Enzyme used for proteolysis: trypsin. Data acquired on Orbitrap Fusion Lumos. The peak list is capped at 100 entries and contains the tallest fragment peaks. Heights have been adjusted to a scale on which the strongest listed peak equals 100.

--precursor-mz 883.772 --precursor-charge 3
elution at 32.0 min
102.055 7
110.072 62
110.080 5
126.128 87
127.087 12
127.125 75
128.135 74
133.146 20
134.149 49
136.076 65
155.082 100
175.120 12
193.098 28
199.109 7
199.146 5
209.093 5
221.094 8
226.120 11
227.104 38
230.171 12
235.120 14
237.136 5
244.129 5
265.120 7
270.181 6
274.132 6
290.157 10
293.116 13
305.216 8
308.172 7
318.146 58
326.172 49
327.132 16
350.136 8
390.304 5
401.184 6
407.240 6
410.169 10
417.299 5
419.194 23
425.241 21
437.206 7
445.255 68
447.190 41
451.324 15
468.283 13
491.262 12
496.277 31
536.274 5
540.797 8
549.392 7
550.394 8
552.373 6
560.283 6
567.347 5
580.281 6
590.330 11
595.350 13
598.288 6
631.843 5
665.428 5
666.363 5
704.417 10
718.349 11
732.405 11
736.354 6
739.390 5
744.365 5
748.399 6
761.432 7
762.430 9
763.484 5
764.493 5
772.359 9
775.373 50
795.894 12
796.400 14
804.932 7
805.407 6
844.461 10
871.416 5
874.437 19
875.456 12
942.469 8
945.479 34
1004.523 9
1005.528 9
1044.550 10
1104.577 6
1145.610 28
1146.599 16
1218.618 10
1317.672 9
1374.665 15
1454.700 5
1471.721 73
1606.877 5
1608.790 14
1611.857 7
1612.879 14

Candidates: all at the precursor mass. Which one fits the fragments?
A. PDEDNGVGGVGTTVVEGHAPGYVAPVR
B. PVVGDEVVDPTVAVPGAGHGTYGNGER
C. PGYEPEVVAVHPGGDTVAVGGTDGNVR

Final answer: C, PGYEPEVVAVHPGGDTVAVGGTDGNVR. Series b and y, matched ions: 3 for A, 1 for B and 19 for C.

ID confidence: confident, 99%
Fragment matches: 175.120 (y1); 445.255 (y4); 560.283 (y5); 718.349 (y7); 775.373 (y8); 874.437 (y9); 945.479 (y10); 1044.550 (y11); 1145.610 (y12); 1374.665 (y15); 1471.721 (y16); 736.354 (y16++); 1608.790 (y17); 155.082 (b2); 318.146 (b3); 447.190 (b4); 772.359 (b7); 871.416 (b8); 942.469 (b9); 1454.700 (y16-NH3); 795.894 (y17-H2O++); 127.087 (a2); 419.194 (a4); 744.365 (a7); 193.098 (internal GY-CO); 199.109 (internal EP-CO); 199.146 (internal VV); 209.093 (internal EP-H2O); 221.094 (internal GY); 227.104 (internal EP); 235.120 (internal HP); 237.136 (internal VH); 265.120 (internal YE-CO); 270.181 (internal VVA); 293.116 (internal YE); 308.172 (internal AVH); 326.172 (internal PEV); 327.132 (internal PGGD); 350.136 (internal GYE); 407.240 (internal VAVH); 425.241 (internal PEVV); 496.277 (internal PEVVA); 595.350 (internal PEVVAV); 102.055 (imm. E); 110.072 (imm. H); 136.076 (imm. Y); 796.400 (y17-H2O++ isotope)